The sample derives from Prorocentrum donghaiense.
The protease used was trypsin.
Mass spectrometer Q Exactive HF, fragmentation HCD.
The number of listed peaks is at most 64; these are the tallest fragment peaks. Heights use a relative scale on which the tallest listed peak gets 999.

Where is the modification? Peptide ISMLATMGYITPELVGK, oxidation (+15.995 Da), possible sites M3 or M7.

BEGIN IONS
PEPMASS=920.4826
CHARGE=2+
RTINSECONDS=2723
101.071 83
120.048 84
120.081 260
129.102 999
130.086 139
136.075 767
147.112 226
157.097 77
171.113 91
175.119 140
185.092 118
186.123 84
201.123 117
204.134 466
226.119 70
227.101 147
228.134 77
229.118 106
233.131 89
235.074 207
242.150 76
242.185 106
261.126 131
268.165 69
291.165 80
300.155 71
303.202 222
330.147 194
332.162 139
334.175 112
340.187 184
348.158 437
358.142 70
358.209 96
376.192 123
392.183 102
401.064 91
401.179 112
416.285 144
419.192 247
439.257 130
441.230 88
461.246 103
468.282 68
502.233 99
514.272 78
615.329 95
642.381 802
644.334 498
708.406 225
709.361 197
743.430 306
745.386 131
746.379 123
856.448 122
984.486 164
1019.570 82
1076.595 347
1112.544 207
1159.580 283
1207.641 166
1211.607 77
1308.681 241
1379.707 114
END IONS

The signal assigned to b3 at 348.158, y11 at 1207.641 and y12 at 1308.681 is compatible with M3 and not with M7. The modified residue is M3: ISM(+15.99)LATMGYITPELVGK.

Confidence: 0.99
Peak assignments: 129.102 (y1-H2O) | 130.086 (y1-NH3) | 136.075 (imm(Y)) | 147.112 (y1) | 157.097 (int(VG)) | 186.123 (y2-H2O) | 201.123 (b2) | 204.134 (y2) | 227.101 (int(PE)) | 233.131 (int(M(+15.99)L-CO)) | 235.074 (int(SM(+15.99))) | 261.126 (int(M(+15.99)L)) | 303.202 (y3) | 330.147 (b3-H2O) | 332.162 (int(M(+15.99)LA)) | 334.175 (int(GYI)) | 340.187 (int(PEL)) | 348.158 (b3) | 416.285 (y4) | 419.192 (int(SM(+15.99)LA)) | 439.257 (int(PELV)) | 441.230 (int(ITPE)) | 461.246 (b4) | 468.282 (b5-CH4SO) | 514.272 (b5-H2O) | 642.381 (y6) | 743.430 (y7) | 1019.570 (y9) | 1076.595 (y10) | 1207.641 (y11) | 1308.681 (y12)